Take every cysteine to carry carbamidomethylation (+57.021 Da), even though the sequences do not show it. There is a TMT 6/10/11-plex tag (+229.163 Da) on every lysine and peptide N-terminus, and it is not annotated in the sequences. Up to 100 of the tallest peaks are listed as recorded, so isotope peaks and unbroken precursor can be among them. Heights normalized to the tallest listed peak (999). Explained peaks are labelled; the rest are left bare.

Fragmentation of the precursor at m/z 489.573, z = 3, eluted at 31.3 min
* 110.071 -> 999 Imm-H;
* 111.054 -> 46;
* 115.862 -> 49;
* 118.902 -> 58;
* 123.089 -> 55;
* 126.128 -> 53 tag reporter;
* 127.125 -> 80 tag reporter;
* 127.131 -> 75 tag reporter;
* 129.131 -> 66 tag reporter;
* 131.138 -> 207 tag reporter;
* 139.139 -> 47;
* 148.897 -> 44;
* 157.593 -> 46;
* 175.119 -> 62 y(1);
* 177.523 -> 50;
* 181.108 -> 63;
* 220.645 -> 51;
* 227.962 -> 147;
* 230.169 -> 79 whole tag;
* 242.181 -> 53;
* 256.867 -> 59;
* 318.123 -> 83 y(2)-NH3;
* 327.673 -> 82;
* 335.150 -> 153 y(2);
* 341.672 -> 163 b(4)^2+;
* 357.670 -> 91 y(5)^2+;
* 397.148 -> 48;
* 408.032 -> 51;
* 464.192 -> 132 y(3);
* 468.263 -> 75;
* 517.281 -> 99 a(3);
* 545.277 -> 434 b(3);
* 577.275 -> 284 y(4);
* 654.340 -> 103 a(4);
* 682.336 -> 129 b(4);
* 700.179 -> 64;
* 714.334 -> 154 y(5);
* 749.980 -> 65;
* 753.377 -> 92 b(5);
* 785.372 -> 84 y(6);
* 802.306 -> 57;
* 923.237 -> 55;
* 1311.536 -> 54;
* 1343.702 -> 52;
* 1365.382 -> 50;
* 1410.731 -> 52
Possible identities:
1. EGEHAHLECR	near certain
Mods: only the fixed ones | Elemental formula: C57[13C]4H96N19[15N]O20S | Calculated monoisotopic mass: 1465.6935 Da | Backbone bonds with an ion: 7 of 9 | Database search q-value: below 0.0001 | Organism: Drosophila melanogaster | Stretches of unproven order: E1-E3

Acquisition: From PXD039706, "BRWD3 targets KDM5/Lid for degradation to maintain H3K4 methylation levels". The biological source of the sample is Drosophila melanogaster. The sample: material: embryos; time: 18-24 h after egg laying; extract: anti-HA immunoprecipitation; mixed conditions: BRWD3-HA IP and Oregon-R control IP, 3 replicates each. The protease used was trypsin. Instrument = Orbitrap Fusion; fragmentation = HCD.